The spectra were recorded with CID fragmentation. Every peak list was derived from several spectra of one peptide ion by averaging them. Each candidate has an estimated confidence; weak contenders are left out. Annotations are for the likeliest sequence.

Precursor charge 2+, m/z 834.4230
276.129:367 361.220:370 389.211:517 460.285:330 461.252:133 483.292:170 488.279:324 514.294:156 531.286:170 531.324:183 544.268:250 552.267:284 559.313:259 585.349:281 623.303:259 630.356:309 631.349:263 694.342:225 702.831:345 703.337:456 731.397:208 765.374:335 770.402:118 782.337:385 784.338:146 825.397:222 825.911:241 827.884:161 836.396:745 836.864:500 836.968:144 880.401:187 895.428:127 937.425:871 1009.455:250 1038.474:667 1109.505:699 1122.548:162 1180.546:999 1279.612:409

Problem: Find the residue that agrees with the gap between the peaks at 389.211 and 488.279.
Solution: The two peaks differ by 99.068; this matches valine (V), residue mass 99.068.

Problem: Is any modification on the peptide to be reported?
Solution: No, there is none to report.

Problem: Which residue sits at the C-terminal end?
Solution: It is arginine (R).

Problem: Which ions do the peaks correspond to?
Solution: 276.13 = b3; 361.22 = a4; 389.21 = b4; 460.29 = a5; 488.28 = b5; 531.32 = a6; 552.27 = y4; 559.31 = b6; 623.30 = y5; 630.36 = b7; 631.35 = b7 iso1; 694.34 = y6; 731.40 = b8; 765.37 = y7; 770.40 = b9-H2O; 825.40 = precursor-H2O++; 825.91 = precursor-NH3++; 880.40 = y8; 937.43 = y9; 1038.47 = y10; 1109.51 = y11; 1180.55 = y12; 1279.61 = y13

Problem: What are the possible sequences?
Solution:
1. FAGLVAATGDAAATFER | 0.99

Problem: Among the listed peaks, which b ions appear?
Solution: b3, b4, b5, b6, b7 and b8.

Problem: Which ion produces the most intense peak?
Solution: The signal at m/z 1180.546 corresponds to y12, namely the last 12 residues (AATGDAAATFER), charge 1+.

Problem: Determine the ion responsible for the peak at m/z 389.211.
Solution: The identity of the m/z 389.211 peak is b4: the first 4 residues (FAGL), charge 1+.

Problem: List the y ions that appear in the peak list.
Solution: y4, y5, y6, y7, y8, y9, y10, y11, y12 and y13.